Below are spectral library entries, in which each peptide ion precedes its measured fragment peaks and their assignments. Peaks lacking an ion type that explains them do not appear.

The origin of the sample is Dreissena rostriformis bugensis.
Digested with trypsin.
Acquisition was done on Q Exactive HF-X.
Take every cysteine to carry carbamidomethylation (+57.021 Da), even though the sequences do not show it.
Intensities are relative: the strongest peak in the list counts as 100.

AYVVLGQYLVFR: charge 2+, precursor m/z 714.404
101.07 [8%] immonium Q; 120.08 [51%] immonium F; 136.08 [31%] immonium Y; 175.12 [20%] y_1
207.11 [43%] a_2; 235.11 [79%] b_2; 299.17 [13%] internal-LGQ; 322.19 [13%] y_2
334.18 [65%] b_3; 349.15 [7%] internal-GQY; 421.25 [8%] y_3; 433.24 [15%] b_4
534.34 [7%] y_4; 697.41 [11%] y_5; 825.45 [8%] y_6; 882.48 [100%] y_7
995.56 [65%] y_8; 1094.63 [42%] y_9; 1193.69 [11%] y_10
Match probability: 99%

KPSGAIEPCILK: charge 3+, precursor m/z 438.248
102.06 [54%] immonium E; 129.10 [100%] y_1-H2O; 130.09 [41%] y_1-NH3; 133.04 [9%] immonium C(cam)
147.11 [74%] y_1; 187.14 [31%] y_3(2+); 226.15 [22%] b_2; 242.11 [8%] internal-PSG
260.20 [23%] y_2; 313.15 [38%] internal-PSGA; 315.69 [23%] y_5(2+); 371.17 [49%] internal-PCI
373.28 [13%] y_3; 426.23 [11%] internal-PSGAI; 441.25 [95%] b_5; 484.26 [14%] internal-PCIL
526.33 [14%] a_6; 533.31 [20%] y_4; 554.33 [68%] b_6; 630.37 [73%] y_5
683.37 [10%] b_7; 741.39 [21%] y_6-H2O
Match probability: 99%

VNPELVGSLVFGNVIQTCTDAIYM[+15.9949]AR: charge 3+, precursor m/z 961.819
120.08 [55%] immonium F; 136.08 [26%] immonium Y; 175.12 [33%] y_1; 186.12 [19%] a_2
214.12 [58%] b_2; 246.16 [18%] y_2; 258.14 [23%] internal-GSL; 271.14 [25%] internal-GNV
319.14 [38%] internal-FGN; 340.19 [89%] internal-PEL; 393.19 [30%] y_3; 418.21 [44%] internal-VFGN
440.21 [26%] b_4; 454.23 [24%] internal-NPEL; 492.26 [32%] y_4-CH4SO; 536.27 [19%] b_5-NH3
553.30 [67%] b_5; 556.25 [100%] y_4; 635.33 [27%] b_6-NH3; 652.37 [42%] b_6
664.28 [16%] y_11-H2O(2+); 669.34 [34%] y_5; 676.38 [41%] y_6-CH4SO; 709.38 [15%] b_7
740.38 [56%] y_6; 791.41 [19%] y_7-CH4SO; 796.43 [21%] b_8; 855.40 [45%] y_7
891.49 [27%] b_9-H2O; 909.51 [17%] b_9; 956.45 [59%] y_8; 1116.47 [50%] y_9
1153.53 [58%] y_10-CH4SO; 1217.53 [77%] y_10; 1281.58 [44%] y_11-CH4SO; 1328.58 [30%] y_11-NH3
1345.58 [67%] y_11; 1458.68 [28%] y_12; 1459.67 [31%] y_12 M+1
Match probability: 99%

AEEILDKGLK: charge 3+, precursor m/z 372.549
102.06 [56%] immonium E; 129.10 [100%] y_1-H2O; 130.09 [38%] y_1-NH3; 147.11 [57%] y_1
173.09 [80%] a_2; 201.09 [26%] b_2; 260.20 [13%] y_2; 317.22 [43%] y_3
393.76 [8%] y_7(2+); 445.31 [46%] y_4; 449.27 [17%] y_8-H2O(2+); 560.34 [68%] y_5
673.42 [67%] y_6; 786.51 [16%] y_7
Match probability: 99%